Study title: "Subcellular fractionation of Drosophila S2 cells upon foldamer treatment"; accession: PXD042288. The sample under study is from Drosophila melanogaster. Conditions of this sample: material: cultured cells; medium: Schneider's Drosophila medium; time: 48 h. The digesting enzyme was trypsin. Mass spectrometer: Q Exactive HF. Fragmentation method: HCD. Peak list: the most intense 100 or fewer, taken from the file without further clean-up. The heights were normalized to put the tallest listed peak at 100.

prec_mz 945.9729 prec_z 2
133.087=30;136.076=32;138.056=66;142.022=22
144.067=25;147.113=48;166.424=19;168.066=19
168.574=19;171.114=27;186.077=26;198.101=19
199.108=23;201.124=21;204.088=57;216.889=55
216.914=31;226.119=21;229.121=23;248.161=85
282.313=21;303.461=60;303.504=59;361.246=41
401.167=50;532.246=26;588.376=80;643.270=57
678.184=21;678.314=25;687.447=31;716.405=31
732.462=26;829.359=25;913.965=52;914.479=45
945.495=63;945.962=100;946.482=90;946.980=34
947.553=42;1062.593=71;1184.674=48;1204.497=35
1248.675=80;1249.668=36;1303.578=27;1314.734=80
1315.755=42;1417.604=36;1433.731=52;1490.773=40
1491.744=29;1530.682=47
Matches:
* PTSDGGQWDM[Oxidation]LVNLITK - fairly high
Modified residues: oxidation on M10; Formula: C82H131N21O28S; Calculated mass: 1889.9193 Da; Mass error: +6.3 ppm; Explained intensity: 44%; Bond coverage: 11 of 16; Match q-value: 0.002; Protein: Bleomycin hydrolase (Dmel\CG1440, X2JEJ0); Protein positions: 237-253; Taxon: Drosophila melanogaster; Neutral mass: 1889.931 Da; Termini: one end was not made by the enzyme
Fragment ions: 147.11 = y1, 171.11 = a2, 199.11 = b2, 248.16 = y2, 361.25 = y3, 401.17 = b4, 588.38 = y5, 643.27 = b7, 687.45 = y6, 829.36 = b8, 913.97 = p-CH4SO(2+), 1062.59 = y9, 1184.67 = y10-CH4SO, 1204.50 = b11, 1248.68 = y10, 1249.67 = y10 13C, 1303.58 = b12, 1417.60 = b13, 1433.73 = y12, 1490.77 = y13, 1530.68 = b14